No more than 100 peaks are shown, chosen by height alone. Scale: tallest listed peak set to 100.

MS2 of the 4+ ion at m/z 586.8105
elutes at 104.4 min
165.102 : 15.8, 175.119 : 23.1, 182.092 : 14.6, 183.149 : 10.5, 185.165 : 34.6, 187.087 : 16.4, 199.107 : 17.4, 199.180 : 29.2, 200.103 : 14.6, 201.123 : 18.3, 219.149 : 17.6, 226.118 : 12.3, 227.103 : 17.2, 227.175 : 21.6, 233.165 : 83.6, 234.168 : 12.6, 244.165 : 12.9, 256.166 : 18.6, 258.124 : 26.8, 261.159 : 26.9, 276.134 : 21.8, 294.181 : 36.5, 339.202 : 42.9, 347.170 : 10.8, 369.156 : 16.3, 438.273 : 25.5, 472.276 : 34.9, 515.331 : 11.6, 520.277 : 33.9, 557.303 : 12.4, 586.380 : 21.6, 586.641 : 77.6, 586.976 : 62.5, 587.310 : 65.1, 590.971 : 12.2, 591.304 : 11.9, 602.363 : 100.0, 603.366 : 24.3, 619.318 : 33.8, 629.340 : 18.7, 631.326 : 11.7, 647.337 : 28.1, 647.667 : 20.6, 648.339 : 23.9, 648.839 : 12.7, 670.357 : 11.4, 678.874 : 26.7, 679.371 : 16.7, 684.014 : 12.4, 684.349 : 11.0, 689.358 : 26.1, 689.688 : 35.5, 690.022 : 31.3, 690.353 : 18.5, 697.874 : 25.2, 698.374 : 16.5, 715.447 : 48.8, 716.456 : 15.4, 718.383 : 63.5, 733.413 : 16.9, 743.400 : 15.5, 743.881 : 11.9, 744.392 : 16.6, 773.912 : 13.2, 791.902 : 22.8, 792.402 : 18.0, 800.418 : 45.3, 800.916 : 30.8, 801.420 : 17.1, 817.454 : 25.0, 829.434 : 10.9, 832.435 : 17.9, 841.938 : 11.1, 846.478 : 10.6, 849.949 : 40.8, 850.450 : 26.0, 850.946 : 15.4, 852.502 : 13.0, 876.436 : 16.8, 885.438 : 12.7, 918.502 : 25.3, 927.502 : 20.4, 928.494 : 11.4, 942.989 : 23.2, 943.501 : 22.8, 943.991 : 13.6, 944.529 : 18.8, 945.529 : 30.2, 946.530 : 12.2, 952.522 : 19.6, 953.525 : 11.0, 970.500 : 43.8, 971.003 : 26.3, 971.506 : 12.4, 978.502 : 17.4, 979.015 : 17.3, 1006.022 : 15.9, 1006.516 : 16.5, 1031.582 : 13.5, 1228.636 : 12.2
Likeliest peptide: LFQAWVNEKDFNHLSLNLR, firm
Formula: C108H162N30O29
Calculated mass: 2343.2124 Da
Share of listed intensity explained: 31%
Cleavages seen: 15 of 18
Source protein: W2 domain-containing protein (NEMVEDRAFT_v1g241916, A7S047)
Location: 196-214
Stretches of unproven order: F11-N12, L16-L18
Matched peaks: 175.119: y1+ | 233.165: a2+ | 234.168: a2+ iso1 | 261.159: b2+ | 347.170: internal FQA | 515.331: y4+ | 557.303: y9++ | 602.363: y5+ | 603.366: y5+ iso1 | 670.357: y11-NH3++ | 678.874: y11++ | 679.371: y11++ iso1 | 715.447: y6+ | 716.456: y6+ iso1 | 743.400: y12++ | 744.392: y18+++ | 791.902: y13-NH3++ | 792.402: y13-NH3++ iso1 | 800.418: y13++ | 800.916: y13++ iso1 | 801.420: y13++ iso2 | 849.949: y14++ | 850.450: y14++ iso1 | 850.946: y14++ iso2 | 852.502: y7+ | 942.989: y15++ | 978.502: y16++ | 1228.636: y10+

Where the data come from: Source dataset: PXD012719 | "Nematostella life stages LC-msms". Sampled organism(s): Nematostella vectensis. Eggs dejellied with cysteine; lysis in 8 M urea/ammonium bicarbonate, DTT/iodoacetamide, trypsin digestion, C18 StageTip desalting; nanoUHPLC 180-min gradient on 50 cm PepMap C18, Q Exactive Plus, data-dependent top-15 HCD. Protein cleavage by trypsin. Fragmentation was carried out by HCD.